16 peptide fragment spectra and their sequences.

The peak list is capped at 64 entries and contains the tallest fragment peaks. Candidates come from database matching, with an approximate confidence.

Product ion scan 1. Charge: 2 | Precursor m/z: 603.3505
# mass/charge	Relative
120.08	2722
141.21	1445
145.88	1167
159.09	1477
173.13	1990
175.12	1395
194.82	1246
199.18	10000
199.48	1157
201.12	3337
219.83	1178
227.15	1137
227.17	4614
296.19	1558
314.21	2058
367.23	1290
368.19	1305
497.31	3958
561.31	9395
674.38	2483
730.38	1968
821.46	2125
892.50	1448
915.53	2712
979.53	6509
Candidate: LLSAFLPGM[+15.9949]IK (99%)
Labelled peaks:
* 120.08 = imm. F
* 173.13 = internal LS-CO
* 199.18 = a2
* 201.12 = internal LS
* 227.17 = b2
* 296.19 = b3-H2O
* 314.21 = b3
* 367.23 = b4-H2O
* 497.31 = y5-CH4SO
* 561.31 = y5
* 674.38 = y6
* 821.46 = y7
* 892.50 = y8
* 915.53 = y9-CH4SO
* 979.53 = y9

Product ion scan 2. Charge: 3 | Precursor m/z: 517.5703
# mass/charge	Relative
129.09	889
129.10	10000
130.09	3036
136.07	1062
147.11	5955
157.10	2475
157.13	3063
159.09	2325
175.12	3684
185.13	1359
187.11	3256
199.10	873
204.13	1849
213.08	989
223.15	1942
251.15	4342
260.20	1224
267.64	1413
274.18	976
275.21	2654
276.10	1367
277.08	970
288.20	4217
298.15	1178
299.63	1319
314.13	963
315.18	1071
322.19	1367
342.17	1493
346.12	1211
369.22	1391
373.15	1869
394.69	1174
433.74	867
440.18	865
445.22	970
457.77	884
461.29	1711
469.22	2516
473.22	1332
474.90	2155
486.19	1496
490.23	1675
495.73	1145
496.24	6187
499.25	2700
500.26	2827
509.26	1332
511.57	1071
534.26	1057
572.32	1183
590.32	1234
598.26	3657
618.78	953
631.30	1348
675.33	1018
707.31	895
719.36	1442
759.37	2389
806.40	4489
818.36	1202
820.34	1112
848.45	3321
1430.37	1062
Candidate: HLAM[+15.9949]EM[+15.9949]SEEWKK (99%)
Labelled peaks:
* 129.10 = y1-H2O
* 130.09 = y1-NH3
* 147.11 = y1
* 159.09 = imm. W
* 223.15 = a2
* 251.15 = b2
* 275.21 = y2
* 299.63 = b5^2+
* 322.19 = b3
* 346.12 = internal SEE
* 373.15 = b6^2+
* 394.69 = y6-H2O^2+
* 461.29 = y3
* 469.22 = b4
* 496.24 = parent-CH4SO^3+
* 511.57 = parent-H2O^3+
* 534.26 = b5-CH4SO
* 572.32 = y4-H2O
* 590.32 = y4
* 598.26 = b5
* 707.31 = y11^2+
* 719.36 = y5
* 806.40 = y6

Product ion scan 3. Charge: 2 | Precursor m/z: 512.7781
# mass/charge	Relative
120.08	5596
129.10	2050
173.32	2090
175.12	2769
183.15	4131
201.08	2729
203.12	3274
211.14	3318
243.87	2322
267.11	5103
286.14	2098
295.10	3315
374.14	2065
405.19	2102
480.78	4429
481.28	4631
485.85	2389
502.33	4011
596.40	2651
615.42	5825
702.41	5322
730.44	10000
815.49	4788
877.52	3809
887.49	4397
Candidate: M[+15.9949]FDIITLR (99%)
Labelled peaks:
* 120.08 = imm. F
* 175.12 = y1
* 267.11 = a2
* 480.78 = parent-CH4SO^2+
* 481.28 = parent-CH4SO^2+ 13C
* 502.33 = y4
* 615.42 = y5
* 730.44 = y6
* 877.52 = y7

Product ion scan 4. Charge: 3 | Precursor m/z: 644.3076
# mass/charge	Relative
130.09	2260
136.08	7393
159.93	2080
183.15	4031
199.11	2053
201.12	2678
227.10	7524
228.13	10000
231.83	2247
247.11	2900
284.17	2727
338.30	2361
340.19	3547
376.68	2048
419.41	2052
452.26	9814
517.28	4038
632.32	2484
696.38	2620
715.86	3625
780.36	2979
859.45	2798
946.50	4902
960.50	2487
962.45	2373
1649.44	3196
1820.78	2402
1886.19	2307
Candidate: [-17.0265]-QYPEPIEMTYMLPAHK (90%)
Labelled peaks:
* 130.09 = y1-NH3
* 136.08 = imm. Y
* 247.11 = a2
* 284.17 = y2
* 340.19 = y6-NH3^2+
* 452.26 = y4
* 696.38 = y6
* 715.86 = y12^2+
* 859.45 = y7
* 960.50 = y8

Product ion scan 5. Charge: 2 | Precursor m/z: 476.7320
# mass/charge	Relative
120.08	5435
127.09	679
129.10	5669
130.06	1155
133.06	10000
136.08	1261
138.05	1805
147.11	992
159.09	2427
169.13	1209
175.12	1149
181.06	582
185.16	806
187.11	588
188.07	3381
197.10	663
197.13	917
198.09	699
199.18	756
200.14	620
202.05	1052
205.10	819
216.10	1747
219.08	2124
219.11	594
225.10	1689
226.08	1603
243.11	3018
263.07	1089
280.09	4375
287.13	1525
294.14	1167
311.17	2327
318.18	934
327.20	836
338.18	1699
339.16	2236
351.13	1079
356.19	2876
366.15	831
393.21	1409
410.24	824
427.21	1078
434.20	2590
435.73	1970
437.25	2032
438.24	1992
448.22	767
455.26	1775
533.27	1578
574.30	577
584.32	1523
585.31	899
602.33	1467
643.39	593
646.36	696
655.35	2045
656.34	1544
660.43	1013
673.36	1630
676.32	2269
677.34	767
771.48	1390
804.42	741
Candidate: QNIVFAM[+15.9949]N (99%)
Labelled peaks:
* 120.08 = imm. F
* 133.06 = y1
* 216.10 = y2-CH4SO
* 219.08 = internal AM[+15.9949]
* 219.11 = internal FA
* 225.10 = b2-H2O
* 226.08 = b2-NH3
* 243.11 = b2
* 263.07 = y2-NH3
* 280.09 = y2
* 287.13 = y3-CH4SO
* 318.18 = internal VFA
* 338.18 = b3-H2O
* 339.16 = b3-NH3
* 351.13 = y3
* 356.19 = b3
* 366.15 = internal FAM[+15.9949]
* 434.20 = y4-CH4SO
* 437.25 = b4-H2O
* 438.24 = b4-NH3
* 455.26 = b4
* 533.27 = y5-CH4SO
* 584.32 = b5-H2O
* 602.33 = b5
* 646.36 = y6-CH4SO
* 655.35 = b6-H2O
* 656.34 = b6-NH3
* 673.36 = b6

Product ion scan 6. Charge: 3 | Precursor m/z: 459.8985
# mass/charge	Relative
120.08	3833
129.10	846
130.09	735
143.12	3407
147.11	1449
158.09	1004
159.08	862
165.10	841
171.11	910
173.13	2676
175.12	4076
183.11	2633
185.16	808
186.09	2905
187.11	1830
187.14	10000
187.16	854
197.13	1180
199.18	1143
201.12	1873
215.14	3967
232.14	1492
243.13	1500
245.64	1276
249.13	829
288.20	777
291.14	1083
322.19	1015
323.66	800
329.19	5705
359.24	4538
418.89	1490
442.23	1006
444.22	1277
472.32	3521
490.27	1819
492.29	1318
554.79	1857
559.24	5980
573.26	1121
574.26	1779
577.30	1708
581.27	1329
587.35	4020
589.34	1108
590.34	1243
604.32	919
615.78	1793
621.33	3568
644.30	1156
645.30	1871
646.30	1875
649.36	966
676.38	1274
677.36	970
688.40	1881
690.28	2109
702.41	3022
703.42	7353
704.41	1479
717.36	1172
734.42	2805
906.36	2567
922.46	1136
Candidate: DRTADMTDIALR (99%)
Labelled peaks:
* 158.09 = y1-NH3
* 175.12 = y1
* 288.20 = y2
* 329.19 = internal RTA
* 359.24 = y3
* 444.22 = b4
* 472.32 = y4
* 559.24 = b5
* 587.35 = y5
* 688.40 = y6
* 690.28 = b6
* 906.36 = b8

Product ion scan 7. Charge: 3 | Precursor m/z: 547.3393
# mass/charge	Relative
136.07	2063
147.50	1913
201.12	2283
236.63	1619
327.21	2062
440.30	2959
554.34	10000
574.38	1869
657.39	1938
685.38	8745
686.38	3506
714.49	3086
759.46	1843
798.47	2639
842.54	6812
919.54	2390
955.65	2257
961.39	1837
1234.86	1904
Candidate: RAVINMLQVNILKK (90%)
Labelled peaks:
* 327.21 = b3
* 440.30 = b4
* 554.34 = b5
* 657.39 = y11^2+
* 685.38 = b6
* 714.49 = y6
* 798.47 = b7
* 842.54 = y7

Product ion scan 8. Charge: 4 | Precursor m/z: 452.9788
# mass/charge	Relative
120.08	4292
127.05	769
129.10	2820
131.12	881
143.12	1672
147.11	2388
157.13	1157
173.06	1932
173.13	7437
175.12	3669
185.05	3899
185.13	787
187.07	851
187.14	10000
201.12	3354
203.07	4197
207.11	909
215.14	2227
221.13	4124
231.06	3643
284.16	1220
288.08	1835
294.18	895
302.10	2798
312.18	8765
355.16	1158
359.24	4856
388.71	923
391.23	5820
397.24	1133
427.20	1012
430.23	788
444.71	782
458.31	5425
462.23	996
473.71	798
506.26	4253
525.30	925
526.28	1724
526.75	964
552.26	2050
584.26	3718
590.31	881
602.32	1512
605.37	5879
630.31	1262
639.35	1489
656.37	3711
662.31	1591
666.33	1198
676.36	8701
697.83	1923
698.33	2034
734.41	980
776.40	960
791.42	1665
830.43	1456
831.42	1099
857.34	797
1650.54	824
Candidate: TLSLAGVDEM[+15.9949]HLVDHR (99%)
Labelled peaks:
* 175.12 = y1
* 187.14 = a2
* 215.14 = b2
* 284.16 = b3-H2O
* 312.18 = y2
* 388.71 = y6^2+
* 397.24 = b4-H2O
* 427.20 = y3
* 430.23 = y7-CH4SO^2+
* 462.23 = y7^2+
* 525.30 = b6-H2O
* 526.28 = y4
* 526.75 = y8^2+
* 552.26 = y9-CH4SO^2+
* 584.26 = y9^2+
* 630.31 = y11-CH4SO^2+
* 639.35 = y5
* 662.31 = y11^2+
* 697.83 = y12^2+
* 698.33 = y12^2+ 13C
* 776.40 = y6

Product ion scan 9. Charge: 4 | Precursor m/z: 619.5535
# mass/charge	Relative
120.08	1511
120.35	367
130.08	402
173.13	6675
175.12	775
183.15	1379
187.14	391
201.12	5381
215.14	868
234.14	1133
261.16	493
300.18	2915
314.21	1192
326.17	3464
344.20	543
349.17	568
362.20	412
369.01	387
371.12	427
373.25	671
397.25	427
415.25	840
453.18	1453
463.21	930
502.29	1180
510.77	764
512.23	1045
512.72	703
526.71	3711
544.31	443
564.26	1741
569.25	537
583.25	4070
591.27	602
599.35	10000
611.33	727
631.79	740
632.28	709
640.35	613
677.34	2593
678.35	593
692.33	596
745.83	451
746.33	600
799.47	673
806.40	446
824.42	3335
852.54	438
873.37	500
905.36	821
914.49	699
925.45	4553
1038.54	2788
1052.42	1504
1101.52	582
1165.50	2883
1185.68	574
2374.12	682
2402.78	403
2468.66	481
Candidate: HRDM[+15.9949]DYAFLPIDADSIPEVVR (99%)
Labelled peaks:
* 120.08 = imm. F
* 173.13 = internal SI-CO
* 175.12 = y1
* 201.12 = internal SI
* 261.16 = internal FL
* 300.18 = y5^2+
* 326.17 = internal PID
* 373.25 = y3
* 453.18 = b7^2+
* 502.29 = y4
* 512.23 = internal PIDAD
* 526.71 = b8^2+
* 583.25 = b9^2+
* 599.35 = y5
* 631.79 = b10^2+
* 745.83 = b12^2+
* 746.33 = b12^2+ 13C
* 799.47 = y7
* 873.37 = b15-H2O^2+
* 905.36 = b7
* 914.49 = y8
* 1052.42 = b8
* 1101.52 = b19^2+
* 1165.50 = b9

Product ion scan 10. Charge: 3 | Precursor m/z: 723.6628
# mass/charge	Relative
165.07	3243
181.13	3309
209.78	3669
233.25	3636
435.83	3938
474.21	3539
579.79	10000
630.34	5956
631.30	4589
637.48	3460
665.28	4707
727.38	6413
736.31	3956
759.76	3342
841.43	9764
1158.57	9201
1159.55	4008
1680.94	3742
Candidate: GHGGPGMAAM[+15.9949]QPGYGGPPGGRPF (90%)
Labelled peaks:
* 579.79 = y12^2+
* 630.34 = y6
* 665.28 = b8
* 727.38 = y7
* 736.31 = b9
* 841.43 = y9
* 1158.57 = y12

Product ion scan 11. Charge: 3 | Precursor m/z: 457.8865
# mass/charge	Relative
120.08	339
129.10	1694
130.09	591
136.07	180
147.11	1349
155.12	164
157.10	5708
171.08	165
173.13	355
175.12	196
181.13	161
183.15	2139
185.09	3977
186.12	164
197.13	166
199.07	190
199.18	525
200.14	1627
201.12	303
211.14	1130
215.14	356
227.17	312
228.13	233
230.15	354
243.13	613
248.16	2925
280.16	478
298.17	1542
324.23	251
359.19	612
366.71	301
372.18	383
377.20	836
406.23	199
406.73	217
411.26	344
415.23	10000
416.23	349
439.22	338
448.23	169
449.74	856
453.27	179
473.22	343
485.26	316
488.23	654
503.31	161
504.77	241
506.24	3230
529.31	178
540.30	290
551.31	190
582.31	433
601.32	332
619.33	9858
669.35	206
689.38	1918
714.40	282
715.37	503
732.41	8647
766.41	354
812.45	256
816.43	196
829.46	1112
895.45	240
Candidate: M[+15.9949]SEIENTFKEK (90%)
Labelled peaks:
* 120.08 = imm. F
* 129.10 = y1-H2O
* 130.09 = y1-NH3
* 147.11 = y1
* 171.08 = b2-CH4SO
* 439.22 = y7-H2O^2+
* 448.23 = y7^2+
* 504.77 = y8^2+
* 551.31 = y4
* 766.41 = y6
* 895.45 = y7

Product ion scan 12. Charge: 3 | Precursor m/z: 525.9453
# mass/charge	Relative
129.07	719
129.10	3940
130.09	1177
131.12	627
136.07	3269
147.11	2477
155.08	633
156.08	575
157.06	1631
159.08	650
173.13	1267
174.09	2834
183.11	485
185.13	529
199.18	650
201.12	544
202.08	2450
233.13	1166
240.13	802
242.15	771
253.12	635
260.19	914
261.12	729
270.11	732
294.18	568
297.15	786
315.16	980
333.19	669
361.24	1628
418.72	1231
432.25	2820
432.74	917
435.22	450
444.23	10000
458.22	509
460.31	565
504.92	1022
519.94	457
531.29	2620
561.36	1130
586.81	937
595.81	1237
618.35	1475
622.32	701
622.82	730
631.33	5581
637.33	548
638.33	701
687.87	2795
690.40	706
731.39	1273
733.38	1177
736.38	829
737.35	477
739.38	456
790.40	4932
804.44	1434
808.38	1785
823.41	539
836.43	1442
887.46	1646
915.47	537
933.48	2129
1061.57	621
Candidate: NSLAEKENETVTLK (99%)
Labelled peaks:
* 129.10 = y1-H2O
* 130.09 = y1-NH3
* 147.11 = y1
* 173.13 = internal SL-CO
* 174.09 = a2
* 183.11 = internal SL-H2O
* 185.13 = internal LA
* 201.12 = internal SL
* 202.08 = b2
* 260.19 = y2
* 297.15 = b3-H2O
* 315.16 = b3
* 361.24 = y3
* 458.22 = internal AEKE
* 460.31 = y4
* 519.94 = parent-H2O^3+
* 531.29 = y9^2+
* 561.36 = y5
* 586.81 = y10-H2O^2+
* 595.81 = y10^2+
* 622.32 = y11-H2O^2+
* 622.82 = y11-NH3^2+
* 631.33 = y11^2+
* 687.87 = y12^2+
* 690.40 = y6
* 731.39 = y13^2+
* 804.44 = y7
* 915.47 = y8-H2O
* 933.48 = y8
* 1061.57 = y9

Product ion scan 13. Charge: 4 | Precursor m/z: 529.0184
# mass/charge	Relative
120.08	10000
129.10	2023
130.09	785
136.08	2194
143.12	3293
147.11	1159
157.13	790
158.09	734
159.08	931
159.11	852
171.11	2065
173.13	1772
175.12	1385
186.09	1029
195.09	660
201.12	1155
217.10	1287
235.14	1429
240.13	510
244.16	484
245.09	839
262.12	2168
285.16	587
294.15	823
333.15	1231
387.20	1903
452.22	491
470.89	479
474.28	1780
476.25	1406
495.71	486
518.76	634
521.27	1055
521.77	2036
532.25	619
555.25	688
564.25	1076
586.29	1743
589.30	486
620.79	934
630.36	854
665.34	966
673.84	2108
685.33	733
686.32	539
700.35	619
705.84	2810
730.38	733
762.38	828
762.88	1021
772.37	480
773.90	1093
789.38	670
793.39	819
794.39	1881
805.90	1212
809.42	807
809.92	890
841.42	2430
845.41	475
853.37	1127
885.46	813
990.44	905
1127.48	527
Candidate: FNAVASLGLIHHGQESSAM[+15.9949]K (99%)
Labelled peaks:
* 120.08 = imm. F
* 129.10 = y1-H2O
* 130.09 = y1-NH3
* 147.11 = y1
* 245.09 = b2-NH3
* 262.12 = b2
* 285.16 = internal NAV
* 294.15 = y2
* 333.15 = b3
* 452.22 = y4
* 470.89 = y13^3+
* 495.71 = y9^2+
* 555.25 = y10-H2O^2+
* 564.25 = y10^2+
* 620.79 = y11^2+
* 673.84 = y13-CH4SO^2+
* 705.84 = y13^2+
* 730.38 = y14-CH4SO^2+
* 762.38 = y14^2+
* 762.88 = y14^2+ 13C
* 773.90 = y15-CH4SO^2+
* 789.38 = y8-CH4SO
* 805.90 = y15^2+
* 841.42 = y16^2+
* 853.37 = y8
* 990.44 = y9
* 1127.48 = y10

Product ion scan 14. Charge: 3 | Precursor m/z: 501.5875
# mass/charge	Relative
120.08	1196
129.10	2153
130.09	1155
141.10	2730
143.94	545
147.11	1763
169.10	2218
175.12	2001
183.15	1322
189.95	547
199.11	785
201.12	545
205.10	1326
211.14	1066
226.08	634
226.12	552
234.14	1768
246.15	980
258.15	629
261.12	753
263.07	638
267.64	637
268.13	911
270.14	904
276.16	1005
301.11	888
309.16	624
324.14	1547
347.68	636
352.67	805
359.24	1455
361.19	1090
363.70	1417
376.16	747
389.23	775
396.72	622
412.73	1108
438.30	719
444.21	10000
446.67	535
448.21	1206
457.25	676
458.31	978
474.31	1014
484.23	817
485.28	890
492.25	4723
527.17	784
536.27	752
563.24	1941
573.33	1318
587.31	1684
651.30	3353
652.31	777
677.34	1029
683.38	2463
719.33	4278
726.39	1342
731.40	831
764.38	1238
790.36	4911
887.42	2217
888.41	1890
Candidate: KLHGDTSIDM[+15.9949]IEK (90%)
Labelled peaks:
* 129.10 = y1-H2O
* 130.09 = y1-NH3
* 147.11 = y1
* 258.15 = y2-H2O
* 267.64 = b5-NH3^2+
* 276.16 = y2
* 361.19 = b7-H2O^2+
* 389.23 = y3
* 484.23 = b9^2+
* 536.27 = y4
* 651.30 = y5
* 764.38 = y6

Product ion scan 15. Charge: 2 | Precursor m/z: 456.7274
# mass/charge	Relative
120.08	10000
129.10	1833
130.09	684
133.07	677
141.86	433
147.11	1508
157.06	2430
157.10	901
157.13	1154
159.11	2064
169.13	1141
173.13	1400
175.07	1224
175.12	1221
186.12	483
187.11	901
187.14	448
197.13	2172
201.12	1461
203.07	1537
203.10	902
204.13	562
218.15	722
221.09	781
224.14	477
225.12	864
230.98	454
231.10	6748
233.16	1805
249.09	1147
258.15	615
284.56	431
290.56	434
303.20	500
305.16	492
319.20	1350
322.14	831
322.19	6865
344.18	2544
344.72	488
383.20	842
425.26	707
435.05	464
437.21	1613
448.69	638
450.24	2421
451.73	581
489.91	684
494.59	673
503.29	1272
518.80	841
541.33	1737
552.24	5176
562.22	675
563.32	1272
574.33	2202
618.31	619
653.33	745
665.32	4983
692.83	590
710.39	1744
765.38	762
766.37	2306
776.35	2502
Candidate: SDFIMTAK (99%)
Labelled peaks:
* 120.08 = imm. F
* 129.10 = y1-H2O
* 130.09 = y1-NH3
* 147.11 = y1
* 175.07 = a2
* 201.12 = y2-NH3
* 203.07 = b2
* 218.15 = y2
* 319.20 = y3
* 322.14 = a3
* 450.24 = y4
* 563.32 = y5
* 710.39 = y6

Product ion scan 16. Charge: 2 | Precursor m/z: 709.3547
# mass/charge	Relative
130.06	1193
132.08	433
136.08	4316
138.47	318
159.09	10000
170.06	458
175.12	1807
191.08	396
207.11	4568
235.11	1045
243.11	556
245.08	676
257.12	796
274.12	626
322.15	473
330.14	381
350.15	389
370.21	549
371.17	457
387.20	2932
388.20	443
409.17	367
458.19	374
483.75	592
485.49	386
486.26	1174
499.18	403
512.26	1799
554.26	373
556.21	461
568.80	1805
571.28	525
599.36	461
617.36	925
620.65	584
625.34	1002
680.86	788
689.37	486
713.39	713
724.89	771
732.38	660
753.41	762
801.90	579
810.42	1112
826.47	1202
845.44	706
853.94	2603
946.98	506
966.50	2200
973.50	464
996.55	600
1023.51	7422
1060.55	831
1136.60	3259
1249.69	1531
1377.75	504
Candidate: EDLSM[+15.9949]LNIVPDR (90%)
Labelled peaks:
* 175.12 = y1
* 245.08 = b2
* 387.20 = y3
* 486.26 = y4
* 599.36 = y5
* 713.39 = y6
* 826.47 = y7
* 973.50 = y8
* 996.55 = y9-CH4SO
* 1060.55 = y9

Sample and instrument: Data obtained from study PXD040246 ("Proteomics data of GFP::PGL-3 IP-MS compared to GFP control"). Sample organism: Caenorhabditis elegans. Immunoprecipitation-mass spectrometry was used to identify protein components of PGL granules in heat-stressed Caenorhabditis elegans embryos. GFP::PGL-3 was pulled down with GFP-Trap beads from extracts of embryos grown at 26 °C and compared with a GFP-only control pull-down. Embryo extracts incubated with GFP-Trap beads, washed, boiled in SDS buffer, SDS-PAGE and in-gel digestion; nanoLC (C18, 73-min gradient) on Orbitrap Exploris 480 with FAIMS Pro (CV -45/-65), DDA, label-free quantification. Sample conditions: material: embryos; treatment: heat stress (26 °C); extract: GFP-Trap immunoprecipitation. Peptides were generated by digestion with trypsin. Instrument = Orbitrap Exploris 480; fragmentation = HCD.